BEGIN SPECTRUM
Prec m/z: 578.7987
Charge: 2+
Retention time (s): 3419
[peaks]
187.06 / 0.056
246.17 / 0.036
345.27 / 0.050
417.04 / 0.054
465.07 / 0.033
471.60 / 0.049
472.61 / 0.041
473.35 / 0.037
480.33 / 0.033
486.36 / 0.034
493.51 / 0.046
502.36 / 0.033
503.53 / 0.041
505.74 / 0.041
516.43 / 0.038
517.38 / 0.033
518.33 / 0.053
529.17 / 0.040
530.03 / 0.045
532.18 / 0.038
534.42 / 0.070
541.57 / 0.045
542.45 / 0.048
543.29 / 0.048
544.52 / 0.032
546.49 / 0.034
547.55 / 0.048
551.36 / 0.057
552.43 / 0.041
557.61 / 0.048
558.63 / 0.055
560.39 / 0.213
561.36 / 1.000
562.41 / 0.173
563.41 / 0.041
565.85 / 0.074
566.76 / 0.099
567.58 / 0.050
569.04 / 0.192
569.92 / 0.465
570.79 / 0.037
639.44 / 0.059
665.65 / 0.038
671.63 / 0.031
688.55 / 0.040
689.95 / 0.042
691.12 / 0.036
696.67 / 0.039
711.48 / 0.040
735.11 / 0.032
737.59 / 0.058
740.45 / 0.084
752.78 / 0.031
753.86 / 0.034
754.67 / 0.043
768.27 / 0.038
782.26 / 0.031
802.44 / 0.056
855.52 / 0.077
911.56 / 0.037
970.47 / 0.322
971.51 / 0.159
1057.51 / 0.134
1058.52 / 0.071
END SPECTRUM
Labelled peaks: 246.17: y2 +VK; 345.27: y3 +V; 639.44: y5 +FF; 740.45: y6 +T; 855.52: y7 +D; 970.47: y8 +D; 1057.51: y9 +S; 187.06: b2 +VS; 518.33: b5 +DDT; 911.56: b8 +FFV; 569.92: parent-18^2; 971.51: y8 13C; 1058.52: y9 13C
Top candidate: VSDDTFFVVK [0.99]
Mods: none; Calculated monoisotopic mass: 1155.5812 Da; Explained intensity: 31%; Backbone bonds with an ion: 7 of 9; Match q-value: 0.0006; Precursor neutral mass: 1155.583 Da; Order not fixed by the main ion series: V9-K10

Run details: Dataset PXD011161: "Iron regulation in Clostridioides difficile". Sample source (organism): Clostridioides difficile 050-P50-2011. The study examines how Clostridioides difficile adapts to iron limitation and what role the ferric uptake regulator Fur plays, using transcriptomics, proteomics and metabolomics. Wild type and a fur mutant were grown in minimal medium with low (0.2 µM) or high (15 µM) iron and harvested in exponential phase. Sample details: material: cells (cytoplasmic proteome); genotype: wild type; treatment: low iron; dose: 0.2 µM iron; time: exponential growth phase; medium: Clostridium difficile minimal medium (CDMM). The digestion used trypsin. Measured on LTQ Orbitrap Elite (CID). Fragment tolerance: 0.5 m/z.